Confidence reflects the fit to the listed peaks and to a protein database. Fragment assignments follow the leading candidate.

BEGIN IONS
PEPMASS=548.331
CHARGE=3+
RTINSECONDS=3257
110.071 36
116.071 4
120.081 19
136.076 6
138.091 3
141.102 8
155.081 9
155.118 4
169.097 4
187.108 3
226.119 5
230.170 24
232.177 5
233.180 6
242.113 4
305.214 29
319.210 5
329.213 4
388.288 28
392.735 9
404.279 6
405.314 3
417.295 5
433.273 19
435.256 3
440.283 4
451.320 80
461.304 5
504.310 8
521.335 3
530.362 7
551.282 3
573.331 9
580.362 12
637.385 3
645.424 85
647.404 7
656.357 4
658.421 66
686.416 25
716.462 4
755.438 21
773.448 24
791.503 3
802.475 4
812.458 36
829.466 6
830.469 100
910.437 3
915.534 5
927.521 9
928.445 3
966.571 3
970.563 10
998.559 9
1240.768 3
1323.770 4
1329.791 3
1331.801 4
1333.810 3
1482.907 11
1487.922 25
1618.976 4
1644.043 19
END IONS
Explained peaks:
- 830.469: b6
- 645.424: y3
- 451.320: y1
- 658.421: a4
- 812.458: b6-H2O
- 305.214: intact tag
- 686.416: b4
- 773.448: b5
- 755.438: b5-H2O
- 433.273: b1
- 970.563: a8
- 573.331: b3
- 155.081: int. GP
- 927.521: b7
- 998.559: b8
- 504.310: b2
- 141.102: int. PA-CO
- 530.362: y2-H2O
- 226.119: int. GPA
- 242.113: int. SGP
- 169.097: int. PA
- 802.475: a6
- 716.462: y4
Assignment: (+304.21)-QAS(-18.01)ISGPAPPK(+304.21)
Reliability: 80%
Other candidates: (+304.21)-QASIS(-18.01)GPAPPK(+304.21) - 10%
The doubt is over which residue is modified.

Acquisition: Sample organism: Rattus norvegicus. Sample conditions: material: hippocampus; time: young adult (8 weeks old at start); tmt mix: ethanol gavage and water gavage rats; fraction: 20. Proteins were proteolysed with trypsin. Instrument of acquisition: Q Exactive HF.